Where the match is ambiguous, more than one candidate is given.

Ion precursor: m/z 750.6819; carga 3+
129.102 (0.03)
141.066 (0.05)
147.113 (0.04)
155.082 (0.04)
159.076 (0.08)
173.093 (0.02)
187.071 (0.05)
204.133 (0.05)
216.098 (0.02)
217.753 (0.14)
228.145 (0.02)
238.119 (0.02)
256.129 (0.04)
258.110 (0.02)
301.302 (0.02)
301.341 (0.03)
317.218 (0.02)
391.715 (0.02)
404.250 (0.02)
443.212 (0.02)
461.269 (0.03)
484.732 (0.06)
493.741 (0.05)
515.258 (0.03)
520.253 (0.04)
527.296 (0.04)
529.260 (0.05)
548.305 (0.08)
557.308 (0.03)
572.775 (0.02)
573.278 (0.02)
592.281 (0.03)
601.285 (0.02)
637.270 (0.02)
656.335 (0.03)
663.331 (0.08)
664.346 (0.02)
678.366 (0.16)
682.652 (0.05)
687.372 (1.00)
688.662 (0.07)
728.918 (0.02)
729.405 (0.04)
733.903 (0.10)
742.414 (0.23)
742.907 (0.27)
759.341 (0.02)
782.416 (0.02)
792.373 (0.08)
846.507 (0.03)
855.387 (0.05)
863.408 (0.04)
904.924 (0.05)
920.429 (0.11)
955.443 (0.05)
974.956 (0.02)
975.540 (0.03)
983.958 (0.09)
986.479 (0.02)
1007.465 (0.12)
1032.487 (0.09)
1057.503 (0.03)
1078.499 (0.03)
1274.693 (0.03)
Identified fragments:
147.113  y1
204.133  y2
317.218  y3
404.250  y4
461.269  y5
548.305  y6
663.331  y7
792.373  y8
863.408  y9
920.429  y10
1007.465  y11
1078.499  y12
855.387  y18 2+
904.924  y19 2+
955.443  y20 2+
983.958  y21 2+
1032.487  y22 2+
688.662  y22 3+
187.071  b2
129.102  y1-H2O
974.956  y21-H2O 2+
159.076  a2
256.129  a3
216.098  internal ASG
258.110  internal GAE
Candidate: GEPGTVGRVDCTASGAEN[+0.9840]SGSLGK
Conf.: almost certain
Formula: C89H148N28O38S
Calculated mass: 2249.0230 Da
Intensity explained: 32%
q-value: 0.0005
Organism: Mus musculus
Residues whose order the peaks leave open: G1-E2, G7-T12

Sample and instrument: Taxon: Mus musculus. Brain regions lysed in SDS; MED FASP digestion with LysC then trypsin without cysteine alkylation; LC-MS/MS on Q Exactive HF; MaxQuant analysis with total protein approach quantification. Sample details: strain: C57BL/10J; extract: SDS lysate, MED FASP LysC and trypsin digest. Peptides were produced with trypsin as the protease. Instrument: Q Exactive HF (fragmentation by HCD).